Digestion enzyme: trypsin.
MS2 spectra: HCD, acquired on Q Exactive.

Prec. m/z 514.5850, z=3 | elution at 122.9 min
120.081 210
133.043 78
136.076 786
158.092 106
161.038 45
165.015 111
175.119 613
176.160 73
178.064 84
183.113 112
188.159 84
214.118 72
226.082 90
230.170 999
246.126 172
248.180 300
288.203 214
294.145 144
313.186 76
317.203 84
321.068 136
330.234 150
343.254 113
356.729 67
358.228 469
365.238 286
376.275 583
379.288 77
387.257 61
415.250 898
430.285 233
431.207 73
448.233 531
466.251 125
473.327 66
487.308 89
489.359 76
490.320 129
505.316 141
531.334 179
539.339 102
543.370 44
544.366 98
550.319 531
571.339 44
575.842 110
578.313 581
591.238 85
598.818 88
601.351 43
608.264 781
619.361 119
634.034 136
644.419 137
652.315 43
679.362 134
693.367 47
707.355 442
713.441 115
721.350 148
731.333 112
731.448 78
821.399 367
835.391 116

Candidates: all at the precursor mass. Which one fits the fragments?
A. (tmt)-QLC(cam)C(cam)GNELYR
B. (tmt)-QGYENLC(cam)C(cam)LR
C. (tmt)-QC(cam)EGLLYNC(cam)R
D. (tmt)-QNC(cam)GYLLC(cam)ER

B, which is (tmt)-QGYENLC(cam)C(cam)LR.

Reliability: 0.99
Fragment matches:
175.119,y1
288.203,y2
448.233,y3
608.264,y4
721.350,y5
835.391,y6
358.228,b1
415.250,b2
578.313,b3
707.355,b4
821.399,b5
158.092,y1-NH3
431.207,y3-NH3
591.238,y4-NH3
330.234,a1
387.257,a2
550.319,a3
679.362,a4
321.068,int. C(cam)C(cam)
133.043,immonium C(cam)
136.076,immonium Y
230.170,cleaved tag